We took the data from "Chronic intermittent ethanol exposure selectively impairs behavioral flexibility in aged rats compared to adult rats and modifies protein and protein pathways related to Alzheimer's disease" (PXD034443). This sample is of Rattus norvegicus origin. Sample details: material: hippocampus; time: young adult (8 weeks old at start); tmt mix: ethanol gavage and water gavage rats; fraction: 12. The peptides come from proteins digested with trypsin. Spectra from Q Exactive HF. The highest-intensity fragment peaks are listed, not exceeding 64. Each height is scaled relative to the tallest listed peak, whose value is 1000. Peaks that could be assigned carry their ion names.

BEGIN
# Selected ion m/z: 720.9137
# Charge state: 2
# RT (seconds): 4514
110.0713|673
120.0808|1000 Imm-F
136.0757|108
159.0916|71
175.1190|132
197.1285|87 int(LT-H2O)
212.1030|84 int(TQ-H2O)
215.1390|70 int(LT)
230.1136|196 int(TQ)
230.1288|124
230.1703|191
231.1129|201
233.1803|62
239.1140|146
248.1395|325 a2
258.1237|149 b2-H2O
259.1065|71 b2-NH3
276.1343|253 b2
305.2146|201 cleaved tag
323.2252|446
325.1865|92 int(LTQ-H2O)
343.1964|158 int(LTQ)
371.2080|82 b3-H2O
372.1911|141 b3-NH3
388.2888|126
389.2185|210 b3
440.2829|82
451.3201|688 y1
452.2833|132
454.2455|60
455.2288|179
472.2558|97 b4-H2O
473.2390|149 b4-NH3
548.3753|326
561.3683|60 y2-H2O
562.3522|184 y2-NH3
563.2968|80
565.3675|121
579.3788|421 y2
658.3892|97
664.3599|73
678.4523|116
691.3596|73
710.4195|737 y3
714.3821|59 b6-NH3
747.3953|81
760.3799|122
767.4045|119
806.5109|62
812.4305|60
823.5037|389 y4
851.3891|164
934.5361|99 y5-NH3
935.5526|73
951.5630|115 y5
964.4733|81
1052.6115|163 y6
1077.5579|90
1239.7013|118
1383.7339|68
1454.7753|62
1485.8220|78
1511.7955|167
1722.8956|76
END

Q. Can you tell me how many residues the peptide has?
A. Its length is 9 residues.

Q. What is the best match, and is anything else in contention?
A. QFLTQLMQK[TMTpro] 99%

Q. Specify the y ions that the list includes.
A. y1, y2, y3, y4, y5 and y6.

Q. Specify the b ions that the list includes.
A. b2 and b3.